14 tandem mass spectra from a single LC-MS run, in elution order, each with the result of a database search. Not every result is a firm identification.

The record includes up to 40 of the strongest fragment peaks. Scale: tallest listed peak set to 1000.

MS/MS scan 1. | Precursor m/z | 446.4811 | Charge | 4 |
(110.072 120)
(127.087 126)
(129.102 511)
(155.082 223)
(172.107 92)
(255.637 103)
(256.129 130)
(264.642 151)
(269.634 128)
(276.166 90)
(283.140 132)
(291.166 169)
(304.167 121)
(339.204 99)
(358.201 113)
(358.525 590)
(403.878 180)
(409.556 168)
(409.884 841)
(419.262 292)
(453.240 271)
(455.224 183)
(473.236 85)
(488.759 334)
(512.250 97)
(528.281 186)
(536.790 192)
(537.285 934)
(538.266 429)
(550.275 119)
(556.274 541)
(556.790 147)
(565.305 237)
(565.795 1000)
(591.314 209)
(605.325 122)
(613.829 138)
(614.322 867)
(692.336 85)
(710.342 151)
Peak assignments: 291.166 y3; 419.262 y4; 591.314 y6; 453.240 y9^2; 488.759 y10^2; 537.285 y11^2; 358.525 y11^3; 565.795 y12^2; 614.322 y13^2; 409.884 y13^3; 455.224 b5; 556.274 b6; 710.342 b8; 129.102 y1-H2O; 528.281 y11-H2O^2; 556.790 y12-H2O^2; 283.140 b3-H2O; 538.266 b6-H2O; 269.634 b6-H2O^2; 692.336 b8-H2O; 127.087 int. PG-CO; 155.082 int. PG; 256.129 int. PGT
Best candidate: DGKPGTPGPAGEKGN[Deamidated]KGSK
ID confidence: probable
Monoisotopic mass: 1781.8908 Da | Matched intensity: 79% | Backbone bonds with an ion: 9 of 18 | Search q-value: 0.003 | Stretches of unproven order: D1-G5, G11-K13, G14-N15, G17-K19

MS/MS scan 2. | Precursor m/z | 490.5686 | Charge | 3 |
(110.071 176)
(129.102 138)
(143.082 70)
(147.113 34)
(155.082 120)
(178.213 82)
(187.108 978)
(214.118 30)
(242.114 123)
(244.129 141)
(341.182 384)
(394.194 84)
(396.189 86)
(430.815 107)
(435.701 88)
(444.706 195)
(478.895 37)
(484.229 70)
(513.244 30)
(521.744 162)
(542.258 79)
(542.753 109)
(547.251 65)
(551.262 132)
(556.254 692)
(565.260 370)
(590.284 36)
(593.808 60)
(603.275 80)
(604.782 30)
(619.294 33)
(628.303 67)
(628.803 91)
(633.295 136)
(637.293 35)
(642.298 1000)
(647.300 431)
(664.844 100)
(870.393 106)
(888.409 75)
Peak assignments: 187.108 y2; 244.129 y3; 341.182 y4; 647.300 b5; 888.409 b8; 444.706 b8^2; 521.744 b10^2; 565.260 b11^2; 642.298 b13^2; 870.393 b8-H2O; 435.701 b8-H2O^2; 484.229 b9-H2O^2; 556.254 b11-H2O^2; 604.782 b12-H2O^2; 633.295 b13-H2O^2; 155.082 int. PG; 242.114 int. PGS; 396.189 int. PGSPG; 110.071 imm. H
Best candidate: HRDTHPGSPGSPGPA
ID confidence: probable
Monoisotopic mass: 1468.6807 Da | Matched intensity: 78% | Backbone bonds with an ion: 6 of 14 | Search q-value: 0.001 | Stretches of unproven order: H1-H5, P6-S8, P9-G10, P14-A15

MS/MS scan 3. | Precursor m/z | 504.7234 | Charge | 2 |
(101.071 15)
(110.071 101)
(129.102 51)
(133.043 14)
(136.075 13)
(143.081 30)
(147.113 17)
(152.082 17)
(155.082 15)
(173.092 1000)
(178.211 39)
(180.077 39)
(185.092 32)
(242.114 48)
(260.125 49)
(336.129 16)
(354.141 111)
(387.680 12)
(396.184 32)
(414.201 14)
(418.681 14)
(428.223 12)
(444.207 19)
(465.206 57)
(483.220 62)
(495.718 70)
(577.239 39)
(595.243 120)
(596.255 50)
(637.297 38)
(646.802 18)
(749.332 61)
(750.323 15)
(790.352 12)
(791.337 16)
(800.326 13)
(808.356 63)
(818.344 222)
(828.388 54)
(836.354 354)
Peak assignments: 173.092 y2; 260.125 y3; 414.201 y5; 354.141 b3; 595.243 b6; 836.354 b9; 418.681 b9^2; 155.082 y2-H2O; 242.114 y3-H2O; 396.184 y5-H2O; 483.220 y6-H2O; 637.297 y8-H2O; 387.680 y9-H2O^2; 336.129 b3-H2O; 577.239 b6-H2O; 818.344 b9-H2O; 808.356 a9; 495.718 precursor-H2O^2; 185.092 int. SP; 110.071 imm. H; 596.255 b6 M+1
Best candidate: DTHPGSPGSPG
ID confidence: probable
Monoisotopic mass: 1007.4308 Da | Matched intensity: 83% | Backbone bonds with an ion: 4 of 10 | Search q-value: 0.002 | Stretches of unproven order: D1-H3, P4-S6, P7-G8, P10-G11

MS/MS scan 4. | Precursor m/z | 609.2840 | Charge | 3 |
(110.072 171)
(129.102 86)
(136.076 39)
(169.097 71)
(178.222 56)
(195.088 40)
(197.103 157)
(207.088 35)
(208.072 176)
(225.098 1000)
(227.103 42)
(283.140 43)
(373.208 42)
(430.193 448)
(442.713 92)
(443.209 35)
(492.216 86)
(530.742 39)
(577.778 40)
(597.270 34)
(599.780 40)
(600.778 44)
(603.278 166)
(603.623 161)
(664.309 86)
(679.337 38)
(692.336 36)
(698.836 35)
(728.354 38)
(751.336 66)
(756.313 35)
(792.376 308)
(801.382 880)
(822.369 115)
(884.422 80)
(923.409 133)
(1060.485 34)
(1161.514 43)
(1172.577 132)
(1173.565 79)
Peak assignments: 430.193 y5; 664.309 y7; 751.336 y8; 822.369 y9; 923.409 y10; 1060.485 y11; 530.742 y11^2; 1161.514 y12; 801.382 y16^2; 225.098 b2; 698.836 b13^2; 679.337 y14-H2O^2; 792.376 y16-H2O^2; 207.088 b2-H2O; 443.209 b8-H2O^2; 197.103 a2; 603.278 precursor-H2O^3; 603.623 precursor-NH3^3; 227.103 int. PE; 283.140 int. PGGA; 110.072 imm. H
Best candidate: SHPETLTHTASPHPGGAE
ID confidence: probable
Monoisotopic mass: 1824.8391 Da | Matched intensity: 76% | Backbone bonds with an ion: 8 of 17 | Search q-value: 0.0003 | Stretches of unproven order: S1-H2, P3-L6, P12-H13, P14-E18

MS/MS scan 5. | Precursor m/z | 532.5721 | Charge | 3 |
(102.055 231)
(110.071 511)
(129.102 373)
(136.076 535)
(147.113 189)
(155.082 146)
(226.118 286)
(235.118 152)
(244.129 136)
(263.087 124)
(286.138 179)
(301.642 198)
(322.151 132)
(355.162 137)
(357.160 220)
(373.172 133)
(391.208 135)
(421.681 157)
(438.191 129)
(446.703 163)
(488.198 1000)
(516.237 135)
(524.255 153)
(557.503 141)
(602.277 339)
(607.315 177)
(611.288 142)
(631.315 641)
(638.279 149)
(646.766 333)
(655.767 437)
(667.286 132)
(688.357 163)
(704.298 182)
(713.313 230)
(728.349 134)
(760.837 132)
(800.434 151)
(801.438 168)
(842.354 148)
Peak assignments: 607.315 y6; 244.129 b2; 373.172 b3; 488.198 b4; 713.313 b6; 357.160 b6^2; 842.354 b7; 421.681 b7^2; 655.767 b11^2; 704.298 b12^2; 760.837 b13^2; 226.118 b2-H2O; 355.162 b3-H2O; 646.766 b11-H2O^2; 235.118 int. PH; 322.151 int. PHS; 102.055 imm. E; 110.071 imm. H
Best candidate: DKEDPQEM[Oxidation]PHSPLG
ID confidence: secure
Monoisotopic mass: 1594.6933 Da | Matched intensity: 51% | Backbone bonds with an ion: 9 of 13 | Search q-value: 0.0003 | Stretches of unproven order: D1-K2, P5-Q6, P9-S11

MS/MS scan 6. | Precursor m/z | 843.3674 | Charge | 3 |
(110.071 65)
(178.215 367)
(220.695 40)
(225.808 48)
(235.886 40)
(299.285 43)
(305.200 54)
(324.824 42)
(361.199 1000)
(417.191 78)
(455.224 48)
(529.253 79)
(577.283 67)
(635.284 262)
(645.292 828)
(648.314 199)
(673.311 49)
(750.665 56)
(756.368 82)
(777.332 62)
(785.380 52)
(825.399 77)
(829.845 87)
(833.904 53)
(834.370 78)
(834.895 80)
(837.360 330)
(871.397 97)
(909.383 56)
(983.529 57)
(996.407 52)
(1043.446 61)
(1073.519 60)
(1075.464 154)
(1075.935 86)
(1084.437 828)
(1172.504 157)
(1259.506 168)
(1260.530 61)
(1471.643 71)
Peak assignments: 361.199 y2; 577.283 y4; 648.314 y5; 785.380 y6; 529.253 y9^2; 635.284 y11^2; 417.191 b3; 756.368 b6; 871.397 b7; 1043.446 b9; 1172.504 b10; 1259.506 b11; 1471.643 b13; 1084.437 b20^2; 1075.464 b20-H2O^2; 1075.935 b20-NH3^2; 837.360 precursor-H2O^3; 110.071 imm. H; 1260.530 b11 M+1
Best candidate: MERPLEN[Deamidated]GDESPDSQGHATDWR
ID confidence: probable
Monoisotopic mass: 2527.0670 Da | Matched intensity: 63% | Backbone bonds with an ion: 11 of 21 | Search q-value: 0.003 | Stretches of unproven order: M1-R3, P4-E6, G8-D9, P12-D13, S14-G16, T19-D20, W21-R22

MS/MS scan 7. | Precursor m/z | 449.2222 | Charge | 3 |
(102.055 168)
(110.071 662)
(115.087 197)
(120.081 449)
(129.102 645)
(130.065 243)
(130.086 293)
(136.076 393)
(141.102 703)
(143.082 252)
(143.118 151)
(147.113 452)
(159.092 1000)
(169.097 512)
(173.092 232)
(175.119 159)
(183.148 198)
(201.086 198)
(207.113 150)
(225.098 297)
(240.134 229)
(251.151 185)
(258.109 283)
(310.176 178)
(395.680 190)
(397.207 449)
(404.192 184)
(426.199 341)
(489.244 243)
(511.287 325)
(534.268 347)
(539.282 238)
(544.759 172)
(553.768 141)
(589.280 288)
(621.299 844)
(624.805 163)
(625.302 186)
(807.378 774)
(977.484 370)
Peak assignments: 175.119 y1; 977.484 y10; 489.244 y10^2; 553.768 y11^2; 589.280 y12^2; 624.805 y13^2; 169.097 b2; 240.134 b3; 544.759 y11-H2O^2; 141.102 a2; 102.055 imm. E; 625.302 y13^2 M+1
Best candidate: PAAEEPGNPGGPPR
ID confidence: favoured
Other candidates: DRPGLPGPEHSPS (outside chance)
The evidence is split between these peptides.

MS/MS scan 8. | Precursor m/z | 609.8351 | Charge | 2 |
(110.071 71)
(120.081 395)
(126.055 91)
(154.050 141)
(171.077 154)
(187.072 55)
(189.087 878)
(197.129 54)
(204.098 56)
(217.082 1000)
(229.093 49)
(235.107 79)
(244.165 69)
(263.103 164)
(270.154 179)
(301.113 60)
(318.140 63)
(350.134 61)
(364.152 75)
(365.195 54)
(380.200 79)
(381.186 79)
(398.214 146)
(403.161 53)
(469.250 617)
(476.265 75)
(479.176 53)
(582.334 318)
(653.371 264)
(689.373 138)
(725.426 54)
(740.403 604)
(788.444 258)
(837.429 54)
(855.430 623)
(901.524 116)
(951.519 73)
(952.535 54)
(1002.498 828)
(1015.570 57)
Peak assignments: 204.098 y2; 318.140 y3; 365.195 b4; 689.373 b7; 788.444 b8; 901.524 b9; 1015.570 b10; 187.072 y2-NH3; 301.113 y3-NH3; 110.071 imm. H
Best candidate: VAGHPNIVINNA
ID confidence: probable
Monoisotopic mass: 1217.6517 Da | Matched intensity: 11% | Backbone bonds with an ion: 5 of 11 | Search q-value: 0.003 | Stretches of unproven order: V1-H4, P5-I7, N11-A12

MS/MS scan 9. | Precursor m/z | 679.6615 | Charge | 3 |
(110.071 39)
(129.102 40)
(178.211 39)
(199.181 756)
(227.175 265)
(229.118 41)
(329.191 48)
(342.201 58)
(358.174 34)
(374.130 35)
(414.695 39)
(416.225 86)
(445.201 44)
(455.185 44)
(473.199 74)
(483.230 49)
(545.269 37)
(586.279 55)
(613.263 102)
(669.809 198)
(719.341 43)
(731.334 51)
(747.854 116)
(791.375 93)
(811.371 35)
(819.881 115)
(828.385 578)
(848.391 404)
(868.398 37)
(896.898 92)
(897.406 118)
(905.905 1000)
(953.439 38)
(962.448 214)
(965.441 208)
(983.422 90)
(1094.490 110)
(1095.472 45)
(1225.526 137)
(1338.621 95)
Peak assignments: 329.191 y3; 416.225 y4; 545.269 y5; 731.334 y7; 828.385 y8; 414.695 y8^2; 965.441 y9; 483.230 y9^2; 1094.490 y10; 1225.526 y11; 613.263 y11^2; 1338.621 y12; 669.809 y12^2; 719.341 y13^2; 747.854 y14^2; 791.375 y15^2; 819.881 y16^2; 848.391 y17^2; 905.905 y18^2; 962.448 y19^2; 227.175 b2; 342.201 b3; 811.371 b16^2; 896.898 y18-H2O^2; 897.406 y18-NH3^2; 953.439 y19-H2O^2; 199.181 a2; 229.118 int. LD; 110.071 imm. H
Best candidate: ILDGGSGVIMEHPGEESPGR
ID confidence: secure
Monoisotopic mass: 2035.9633 Da | Matched intensity: 91% | Backbone bonds with an ion: 16 of 19 | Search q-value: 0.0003 | Stretches of unproven order: G14-E15, P18-R20

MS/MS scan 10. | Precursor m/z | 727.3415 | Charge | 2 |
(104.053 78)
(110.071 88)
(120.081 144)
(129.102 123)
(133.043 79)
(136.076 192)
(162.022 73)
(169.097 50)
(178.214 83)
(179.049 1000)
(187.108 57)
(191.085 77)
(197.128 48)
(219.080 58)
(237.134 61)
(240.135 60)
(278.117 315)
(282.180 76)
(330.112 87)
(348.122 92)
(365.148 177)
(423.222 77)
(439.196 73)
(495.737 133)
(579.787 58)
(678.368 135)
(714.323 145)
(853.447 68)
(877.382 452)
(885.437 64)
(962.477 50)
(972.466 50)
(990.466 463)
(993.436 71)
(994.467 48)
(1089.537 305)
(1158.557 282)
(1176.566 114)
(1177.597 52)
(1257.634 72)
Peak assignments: 179.049 y1; 278.117 y2; 365.148 y3; 237.134 b2; 714.323 b7; 877.382 b8; 439.196 b8^2; 990.466 b9; 495.737 b9^2; 1089.537 b10; 1176.566 b11; 1158.557 b11-H2O; 579.787 b11-H2O^2; 1257.634 b12-H2O; 962.477 a9; 169.097 int. VS-H2O; 187.108 int. VS; 110.071 imm. H; 120.081 imm. F; 133.043 imm. C(cam); 136.076 imm. Y
Best candidate: VHSFGGEYLVSVC[Carbamidomethyl]
ID confidence: secure
Monoisotopic mass: 1452.6708 Da | Matched intensity: 75% | Backbone bonds with an ion: 7 of 12 | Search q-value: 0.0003 | Stretches of unproven order: V1-H2, S3-E7

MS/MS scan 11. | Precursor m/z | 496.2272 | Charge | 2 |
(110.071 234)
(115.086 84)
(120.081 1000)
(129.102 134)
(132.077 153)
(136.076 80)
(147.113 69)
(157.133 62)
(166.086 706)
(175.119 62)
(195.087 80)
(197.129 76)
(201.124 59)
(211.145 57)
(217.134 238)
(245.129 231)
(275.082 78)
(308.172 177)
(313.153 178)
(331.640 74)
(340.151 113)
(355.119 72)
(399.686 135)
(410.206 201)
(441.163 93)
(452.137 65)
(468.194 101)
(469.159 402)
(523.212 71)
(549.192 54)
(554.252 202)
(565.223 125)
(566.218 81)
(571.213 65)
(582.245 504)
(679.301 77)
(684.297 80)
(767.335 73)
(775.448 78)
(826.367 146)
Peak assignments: 166.086 y1; 313.153 y2; 410.206 y3; 275.082 b2; 469.159 b4; 582.245 b5; 679.301 b6; 340.151 b6^2; 826.367 b7; 452.137 b4-NH3; 565.223 b5-NH3; 331.640 b6-NH3^2; 441.163 a4; 554.252 a5; 195.087 int. GH; 211.145 int. IP; 217.134 int. PF-CO; 245.129 int. PF; 308.172 int. GHI; 355.119 int. C[Carbamidomethyl]GH; 110.071 imm. H; 120.081 imm. F; 566.218 b5-NH3 M+1
Best candidate: NC[Carbamidomethyl]GHIPFF
ID confidence: secure
Monoisotopic mass: 990.4382 Da | Matched intensity: 78% | Backbone bonds with an ion: 5 of 7 | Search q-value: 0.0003 | Stretches of unproven order: N1-C2, G3-H4

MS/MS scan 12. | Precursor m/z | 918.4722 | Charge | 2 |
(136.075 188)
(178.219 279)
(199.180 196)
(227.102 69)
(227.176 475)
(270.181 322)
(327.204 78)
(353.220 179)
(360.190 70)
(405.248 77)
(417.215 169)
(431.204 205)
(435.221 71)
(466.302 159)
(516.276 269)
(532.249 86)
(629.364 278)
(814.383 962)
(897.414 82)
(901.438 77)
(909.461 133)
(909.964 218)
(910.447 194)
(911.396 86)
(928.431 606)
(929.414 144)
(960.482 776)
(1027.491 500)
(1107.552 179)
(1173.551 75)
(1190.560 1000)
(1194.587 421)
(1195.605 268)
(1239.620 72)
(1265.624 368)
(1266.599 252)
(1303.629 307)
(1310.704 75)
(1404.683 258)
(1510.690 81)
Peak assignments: 960.482 y9; 1107.552 y10; 1194.587 y11; 1265.624 y12; 1510.690 y14; 227.176 b2; 199.180 a2; 909.461 precursor-H2O^2; 909.964 precursor-NH3^2; 327.204 int. LVN; 1195.605 y11 M+1
Best candidate: ILVNMASFPEC[Carbamidomethyl]TAAAIK
ID confidence: probable
Monoisotopic mass: 1834.9321 Da | Matched intensity: 31% | Backbone bonds with an ion: 6 of 16 | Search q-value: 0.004 | Stretches of unproven order: N4-M5, P9-K17

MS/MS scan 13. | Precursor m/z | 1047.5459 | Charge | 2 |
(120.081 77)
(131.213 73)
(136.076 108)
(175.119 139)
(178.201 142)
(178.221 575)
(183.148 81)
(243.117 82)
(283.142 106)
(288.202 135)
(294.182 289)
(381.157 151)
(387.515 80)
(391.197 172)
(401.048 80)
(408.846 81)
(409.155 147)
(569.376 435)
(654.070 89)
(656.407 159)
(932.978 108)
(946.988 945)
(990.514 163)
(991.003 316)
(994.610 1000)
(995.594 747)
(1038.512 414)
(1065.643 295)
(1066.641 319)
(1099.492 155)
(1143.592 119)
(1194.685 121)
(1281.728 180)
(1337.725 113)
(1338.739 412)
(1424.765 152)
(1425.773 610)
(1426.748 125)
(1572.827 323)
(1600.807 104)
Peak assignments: 175.119 y1; 288.202 y2; 569.376 y5; 656.407 y6; 995.594 y9; 1066.641 y10; 1194.685 y11; 1281.728 y12; 1338.739 y13; 1425.773 y14; 1572.827 y15; 409.155 b4; 1099.492 b11; 381.157 a4; 391.197 int. GGYL; 120.081 imm. F; 136.076 imm. Y
Best candidate: MGGYLFSGSQAPQ[Deamidated]LSPALLR
ID confidence: favoured
Other candidates: MGGYLFSGSQ[Deamidated]APQLSPALLR (outside chance)
The fragments leave the site open.

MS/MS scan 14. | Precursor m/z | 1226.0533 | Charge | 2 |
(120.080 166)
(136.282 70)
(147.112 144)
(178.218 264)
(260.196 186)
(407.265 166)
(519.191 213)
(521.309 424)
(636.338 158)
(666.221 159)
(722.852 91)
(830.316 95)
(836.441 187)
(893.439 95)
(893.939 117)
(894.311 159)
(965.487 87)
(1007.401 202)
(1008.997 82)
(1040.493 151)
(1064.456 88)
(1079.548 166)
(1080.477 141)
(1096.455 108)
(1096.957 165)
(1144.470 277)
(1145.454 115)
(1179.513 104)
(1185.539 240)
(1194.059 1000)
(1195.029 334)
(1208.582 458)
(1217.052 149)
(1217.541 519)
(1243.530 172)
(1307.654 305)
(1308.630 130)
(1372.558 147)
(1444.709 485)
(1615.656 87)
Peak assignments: 147.112 y1; 260.196 y2; 407.265 y3; 521.309 y4; 636.338 y5; 836.441 y7; 965.487 y8; 1079.548 y9; 1208.582 y10; 1307.654 y11; 1444.709 y12; 722.852 y12^2; 893.439 y15^2; 1040.493 y17^2; 519.191 b4; 666.221 b5; 894.311 b7; 1007.401 b8; 1144.470 b9; 1243.530 b10; 1372.558 b11; 1615.656 b13; 1096.455 b18^2; 830.316 b7-CH4SO; 1179.513 b10-CH4SO; 1194.059 precursor-CH4SO^2; 1217.052 precursor-H2O^2; 1217.541 precursor-NH3^2; 120.080 imm. F; 893.939 y15^2 M+1; 1096.957 b18^2 M+1; 1145.454 b9 M+1
Best candidate: C[Pyro-carbamidomethyl]IDFM[Oxidation]NNIHVENESLDNFLK
ID confidence: favoured

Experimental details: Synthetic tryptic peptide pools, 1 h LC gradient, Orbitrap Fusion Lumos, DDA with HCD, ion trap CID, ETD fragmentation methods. Sample details: run type: standard; material: synthetic tryptic peptide pool. Note that fragmentation was by HCD. No biological sample was used; the peptides were synthesised.